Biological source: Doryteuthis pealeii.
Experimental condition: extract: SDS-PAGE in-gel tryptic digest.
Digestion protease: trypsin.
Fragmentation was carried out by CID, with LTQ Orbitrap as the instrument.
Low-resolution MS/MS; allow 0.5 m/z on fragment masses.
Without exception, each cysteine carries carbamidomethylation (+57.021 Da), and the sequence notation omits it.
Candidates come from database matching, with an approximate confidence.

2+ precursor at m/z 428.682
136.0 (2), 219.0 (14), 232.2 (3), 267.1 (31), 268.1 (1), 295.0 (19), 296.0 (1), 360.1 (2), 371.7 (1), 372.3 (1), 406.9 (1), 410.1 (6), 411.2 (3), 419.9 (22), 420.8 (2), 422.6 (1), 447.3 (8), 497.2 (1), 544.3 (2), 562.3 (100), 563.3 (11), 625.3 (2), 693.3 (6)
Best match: YMDSQGR
Estimated probability: 99%
Mods: none; Matched intensity: 88%; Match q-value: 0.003; Neutral mass: 855.349 Da; Residues the ladder does not order: G6-R7
Peak identities: 562.3 y5, 267.1 a2, 419.9 prec-H2O++, 295.0 b2, 563.3 y5 iso1, 447.3 y4, 693.3 y6, 410.1 b3, 232.2 y2, 544.3 y5-H2O, 360.1 y3, 625.3 b5, 497.2 b4